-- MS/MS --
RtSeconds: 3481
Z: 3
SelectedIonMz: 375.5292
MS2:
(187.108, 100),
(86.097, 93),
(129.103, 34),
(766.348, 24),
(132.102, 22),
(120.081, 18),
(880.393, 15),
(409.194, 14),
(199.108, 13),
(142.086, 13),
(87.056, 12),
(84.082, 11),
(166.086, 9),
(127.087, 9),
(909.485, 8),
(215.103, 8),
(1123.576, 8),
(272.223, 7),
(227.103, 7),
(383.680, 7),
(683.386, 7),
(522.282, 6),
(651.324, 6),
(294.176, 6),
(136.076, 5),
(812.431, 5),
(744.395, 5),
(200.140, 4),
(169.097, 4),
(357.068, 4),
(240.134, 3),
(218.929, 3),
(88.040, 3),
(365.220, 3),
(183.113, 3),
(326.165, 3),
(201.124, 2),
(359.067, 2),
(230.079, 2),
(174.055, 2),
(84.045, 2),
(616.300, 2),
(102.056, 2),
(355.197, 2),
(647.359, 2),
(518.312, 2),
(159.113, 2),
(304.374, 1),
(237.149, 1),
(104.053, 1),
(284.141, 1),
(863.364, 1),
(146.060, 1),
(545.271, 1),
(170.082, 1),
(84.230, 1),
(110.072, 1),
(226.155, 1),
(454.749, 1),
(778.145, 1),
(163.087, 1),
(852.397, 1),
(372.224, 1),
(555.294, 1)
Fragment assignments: y1 +L at 132.102, b3 +RHD at 409.194, b4 +L at 522.282, b5 +E at 651.324, b5++ at 326.165, b6 +D at 766.348, b6++ at 383.680, b7 +N at 880.393, b7-NH3 at 863.364, a7 at 852.397, immonium E-H2O at 84.045, immonium L/I at 86.097, immonium N at 87.056, immonium D at 88.040, immonium E at 102.056, immonium H at 110.072
Best candidate: RHDLEDNLL, 99%
Molecular formula: C47H77N15O17; Precursor mass error: +3.2 ppm; Backbone bonds with an ion: 6 of 8; Protein match: Sperm-associated antigen 5 (SPAG5, Q96R06); Species: Homo sapiens; Neutral mass: 1123.566 Da; Order not shown by the fragments: R1-D3

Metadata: The sample material stems from Homo sapiens. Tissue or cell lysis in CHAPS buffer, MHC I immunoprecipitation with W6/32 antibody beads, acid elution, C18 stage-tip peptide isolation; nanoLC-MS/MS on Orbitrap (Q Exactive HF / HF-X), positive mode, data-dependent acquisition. No protease digestion was performed before the peptides were measured.